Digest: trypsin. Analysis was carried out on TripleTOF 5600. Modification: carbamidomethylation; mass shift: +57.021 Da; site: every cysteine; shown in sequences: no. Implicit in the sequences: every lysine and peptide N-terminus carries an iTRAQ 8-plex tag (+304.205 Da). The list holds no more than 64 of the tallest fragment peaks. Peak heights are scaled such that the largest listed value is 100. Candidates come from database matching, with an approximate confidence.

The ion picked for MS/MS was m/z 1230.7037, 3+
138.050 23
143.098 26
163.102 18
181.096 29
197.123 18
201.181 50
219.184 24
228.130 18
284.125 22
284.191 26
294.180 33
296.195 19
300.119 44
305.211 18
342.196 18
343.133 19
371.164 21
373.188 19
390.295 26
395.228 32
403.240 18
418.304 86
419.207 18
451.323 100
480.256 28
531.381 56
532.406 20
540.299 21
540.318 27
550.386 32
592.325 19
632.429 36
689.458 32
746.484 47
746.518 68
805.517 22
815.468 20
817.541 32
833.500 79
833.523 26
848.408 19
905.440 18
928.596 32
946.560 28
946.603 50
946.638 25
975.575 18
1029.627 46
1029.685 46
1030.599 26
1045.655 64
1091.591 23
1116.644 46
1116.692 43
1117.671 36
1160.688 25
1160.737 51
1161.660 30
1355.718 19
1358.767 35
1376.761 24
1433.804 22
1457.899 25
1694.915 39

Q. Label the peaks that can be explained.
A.
m/z 451.323: y1
m/z 550.386: y2
m/z 746.518: y4
m/z 817.541: y5
m/z 1029.627: y7
m/z 1116.644: y8
m/z 1358.767: y10
m/z 1091.591: y29^3
m/z 418.304: b1
m/z 531.381: b2
m/z 632.429: b3
m/z 689.458: b4
m/z 746.484: b5
m/z 833.500: b6
m/z 946.603: b7
m/z 1045.655: b8
m/z 1160.688: b9
m/z 1376.761: b11
m/z 1433.804: b12
m/z 1694.915: b14
m/z 390.295: a1
m/z 284.125: internal PDA
m/z 296.195: internal PVV
m/z 300.119: internal SPD
m/z 305.211: intact tag

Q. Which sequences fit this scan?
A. ILTGGSIVDSEGNFVQPTIVEISPDAPVVK [secure]